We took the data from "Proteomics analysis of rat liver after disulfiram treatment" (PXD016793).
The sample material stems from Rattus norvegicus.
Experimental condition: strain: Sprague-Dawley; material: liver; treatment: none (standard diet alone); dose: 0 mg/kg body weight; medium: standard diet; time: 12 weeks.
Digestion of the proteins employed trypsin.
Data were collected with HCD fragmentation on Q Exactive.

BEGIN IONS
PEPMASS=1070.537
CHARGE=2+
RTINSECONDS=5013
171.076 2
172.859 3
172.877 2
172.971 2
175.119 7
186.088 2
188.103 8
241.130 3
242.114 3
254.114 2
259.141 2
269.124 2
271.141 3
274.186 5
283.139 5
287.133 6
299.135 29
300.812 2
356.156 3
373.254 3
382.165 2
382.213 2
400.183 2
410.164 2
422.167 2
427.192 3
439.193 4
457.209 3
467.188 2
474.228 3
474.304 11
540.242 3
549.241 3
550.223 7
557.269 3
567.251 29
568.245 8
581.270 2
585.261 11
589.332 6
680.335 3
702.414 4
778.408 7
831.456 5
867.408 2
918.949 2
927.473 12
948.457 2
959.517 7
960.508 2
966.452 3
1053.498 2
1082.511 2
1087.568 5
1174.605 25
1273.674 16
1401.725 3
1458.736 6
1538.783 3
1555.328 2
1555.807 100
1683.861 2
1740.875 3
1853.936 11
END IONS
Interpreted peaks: 175.119 is y1; 274.186 is y2; 373.254 is y3; 474.304 is y4; 589.332 is y5; 702.414 is y6; 831.456 is y7; 959.517 is y8; 1087.568 is y9; 1174.605 is y10; 1273.674 is y11; 1401.725 is y12; 1458.736 is y13; 1555.807 is y14; 778.408 is y14 2+; 1683.861 is y15; 1740.875 is y16; 1853.936 is y17; 927.473 is y17 2+; 186.088 is b3; 287.133 is b4; 400.183 is b5; 457.209 is b6; 585.261 is b7; 867.408 is b10; 966.452 is b11; 1053.498 is b12; 1538.783 is y14-NH3; 918.949 is y17-NH3 2+; 269.124 is b4-H2O; 382.165 is b5-H2O; 439.193 is b6-H2O; 567.251 is b7-H2O; 568.245 is b7-NH3; 948.457 is b11-H2O; 259.141 is a4; 557.269 is a7; 171.076 is internal P(+15.99)G; 283.139 is internal GQP; 299.135 is internal P(+15.99)GQ; 581.270 is internal P(+15.99)GQPGQ
Best candidate: GAGTP(+15.99)GQPGQVSQQELDTVVR
Posterior probability: 90%
PTMs: oxidation on P5
Calculated monoisotopic mass: 2139.0556 Da
Explained intensity: 85%
Cleavages seen: 18 of 20
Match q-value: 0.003
Species: Rattus norvegicus
Observed mass: 2139.059 Da
Residues the ladder does not order: G1-G3